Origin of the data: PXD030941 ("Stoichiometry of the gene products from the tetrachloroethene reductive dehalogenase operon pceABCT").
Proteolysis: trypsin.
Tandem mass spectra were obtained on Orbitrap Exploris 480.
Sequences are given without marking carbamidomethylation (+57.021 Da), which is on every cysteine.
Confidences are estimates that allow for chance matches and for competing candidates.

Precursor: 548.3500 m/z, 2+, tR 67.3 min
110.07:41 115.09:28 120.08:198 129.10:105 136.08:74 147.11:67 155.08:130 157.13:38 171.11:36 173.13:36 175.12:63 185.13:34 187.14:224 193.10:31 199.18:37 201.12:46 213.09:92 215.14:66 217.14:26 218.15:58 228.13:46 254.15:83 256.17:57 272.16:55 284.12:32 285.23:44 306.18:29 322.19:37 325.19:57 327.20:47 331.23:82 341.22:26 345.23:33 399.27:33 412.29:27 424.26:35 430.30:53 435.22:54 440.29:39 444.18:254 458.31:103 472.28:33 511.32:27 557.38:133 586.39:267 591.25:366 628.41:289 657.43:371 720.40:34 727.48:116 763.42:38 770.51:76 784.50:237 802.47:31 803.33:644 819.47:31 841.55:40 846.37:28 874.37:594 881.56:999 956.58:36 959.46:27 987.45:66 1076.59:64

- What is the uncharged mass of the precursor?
  Subtract 1.00728 from the m/z and multiply the result by 2: 1094.685 Da.

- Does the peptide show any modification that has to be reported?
  None to report.

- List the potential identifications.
  - TIPGVAVILGR [99%]

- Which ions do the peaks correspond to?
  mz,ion
175.12,y1
187.14,a2
215.14,b2
228.13,int. GVA
254.15,int. PGV
325.19,int. PGVA
327.20,int. GVAV
345.23,y3
424.26,int. PGVAV
458.31,y4
557.38,y5
628.41,y6
727.48,y7
784.50,y8
881.56,y9

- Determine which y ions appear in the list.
  y1, y3, y4, y5, y6, y7, y8 and y9.

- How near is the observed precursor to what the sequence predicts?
  The calculated m/z equals 548.3479; accordingly, the error equals +3.9 ppm.